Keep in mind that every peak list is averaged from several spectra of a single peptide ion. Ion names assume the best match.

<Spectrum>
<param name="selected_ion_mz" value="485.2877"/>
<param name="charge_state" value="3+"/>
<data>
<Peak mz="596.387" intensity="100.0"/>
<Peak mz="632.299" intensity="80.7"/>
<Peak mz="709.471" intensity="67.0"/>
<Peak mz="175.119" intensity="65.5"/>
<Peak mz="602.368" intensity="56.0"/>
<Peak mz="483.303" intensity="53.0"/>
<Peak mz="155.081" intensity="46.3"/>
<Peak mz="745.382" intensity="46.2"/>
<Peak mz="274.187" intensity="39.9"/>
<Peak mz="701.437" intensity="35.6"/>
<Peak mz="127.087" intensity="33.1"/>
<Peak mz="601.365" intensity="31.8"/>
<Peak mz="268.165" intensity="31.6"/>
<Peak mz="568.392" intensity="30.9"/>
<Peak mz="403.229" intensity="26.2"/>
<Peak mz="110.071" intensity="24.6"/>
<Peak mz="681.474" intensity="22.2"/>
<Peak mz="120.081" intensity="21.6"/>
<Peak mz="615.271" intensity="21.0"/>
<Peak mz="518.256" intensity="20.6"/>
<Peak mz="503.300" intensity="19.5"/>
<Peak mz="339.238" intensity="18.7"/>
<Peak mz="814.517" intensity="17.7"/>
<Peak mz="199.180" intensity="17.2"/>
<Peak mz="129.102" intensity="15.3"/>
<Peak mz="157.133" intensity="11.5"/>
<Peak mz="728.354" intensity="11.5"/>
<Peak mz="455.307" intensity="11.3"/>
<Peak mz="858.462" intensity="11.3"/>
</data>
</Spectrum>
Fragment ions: [(175.119, "y1"), (274.187, "y2"), (403.229, "y3"), (455.307, "a5"), (483.303, "b5"), (518.256, "y4"), (568.392, "a6"), (596.387, "b6"), (615.271, "y5-NH3"), (632.299, "y5"), (681.474, "a7"), (709.471, "b7"), (728.354, "y6-NH3"), (745.382, "y6"), (858.462, "y7")]
Hits:
  GRVVAILLNDEVR 99%
PTMs: none; Molecular formula: C63H112N20O19; Calculated monoisotopic mass: 1452.8413 Da; Bonds covered: 8 of 12; Organism: Escherichia coli; Stretches of unproven order: G1-A5

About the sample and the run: The biological source of the sample is Escherichia coli. The technique used to fragment the peptides was HCD.